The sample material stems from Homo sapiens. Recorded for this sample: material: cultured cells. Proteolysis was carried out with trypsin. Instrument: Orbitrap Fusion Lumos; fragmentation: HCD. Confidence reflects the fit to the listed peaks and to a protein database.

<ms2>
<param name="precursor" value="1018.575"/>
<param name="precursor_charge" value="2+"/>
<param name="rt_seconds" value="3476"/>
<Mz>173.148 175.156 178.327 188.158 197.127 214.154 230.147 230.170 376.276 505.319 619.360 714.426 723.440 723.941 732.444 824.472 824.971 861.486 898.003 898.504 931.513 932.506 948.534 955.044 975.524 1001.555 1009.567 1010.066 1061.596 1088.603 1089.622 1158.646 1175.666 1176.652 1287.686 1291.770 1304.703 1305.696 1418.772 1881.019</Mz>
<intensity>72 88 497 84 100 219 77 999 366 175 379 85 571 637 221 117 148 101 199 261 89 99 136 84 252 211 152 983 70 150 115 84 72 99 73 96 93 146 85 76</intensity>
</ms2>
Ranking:
1. QLFSDK[TMT6plex]LNEINEK[TMT6plex] (confidence 0.99)
Formula: C85[13C]8H152N20[15N]2O28 | Theoretical neutral mass: 2035.1356 Da | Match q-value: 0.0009 | From protein: Carbamoyl-phosphate synthase [ammonia], mitochondrial (CPS1, P31327) | Position in protein: 548-560
Interpreted peaks: y1+ 376.276, y2+ 505.319, y3+ 619.360, y4+ 732.444, y5+ 861.486, y6+ 975.524, y8++ 723.440, y10++ 824.472, y11++ 898.003, b6+ 948.534, b8+ 1175.666, b9+ 1304.703, b6-NH3+ 931.513, b9-NH3+ 1287.686, a2+ 214.154, p-H2O++ 1009.567, p-NH3++ 1010.066, cleaved tag 230.170, y8++ 13C 723.941, y10++ 13C 824.971, y11++ 13C 898.504, b9+ 13C 1305.696